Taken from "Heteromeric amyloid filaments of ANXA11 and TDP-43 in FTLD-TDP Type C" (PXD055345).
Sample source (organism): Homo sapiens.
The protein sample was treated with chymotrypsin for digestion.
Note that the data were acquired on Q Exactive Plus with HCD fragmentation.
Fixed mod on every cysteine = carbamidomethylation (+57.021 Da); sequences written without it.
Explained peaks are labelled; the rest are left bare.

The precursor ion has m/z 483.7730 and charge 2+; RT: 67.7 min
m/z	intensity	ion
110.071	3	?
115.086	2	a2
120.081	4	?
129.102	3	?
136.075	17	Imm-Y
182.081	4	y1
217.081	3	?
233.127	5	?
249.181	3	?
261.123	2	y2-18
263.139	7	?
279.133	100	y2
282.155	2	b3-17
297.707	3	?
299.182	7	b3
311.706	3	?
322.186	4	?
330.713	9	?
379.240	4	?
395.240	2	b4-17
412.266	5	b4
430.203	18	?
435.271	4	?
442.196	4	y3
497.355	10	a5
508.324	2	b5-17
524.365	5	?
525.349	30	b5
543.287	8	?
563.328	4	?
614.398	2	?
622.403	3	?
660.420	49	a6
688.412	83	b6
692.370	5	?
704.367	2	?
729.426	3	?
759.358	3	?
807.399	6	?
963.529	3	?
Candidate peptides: {"AARLLYPY": "99%"}
Modified residues: none
Chemical formula: C47H71N11O11
Monoisotopic mass: 965.5335 Da
Matched intensity: 73%
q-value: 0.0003
Precursor neutral mass: 965.531 Da
Order taken from the database: A1-R3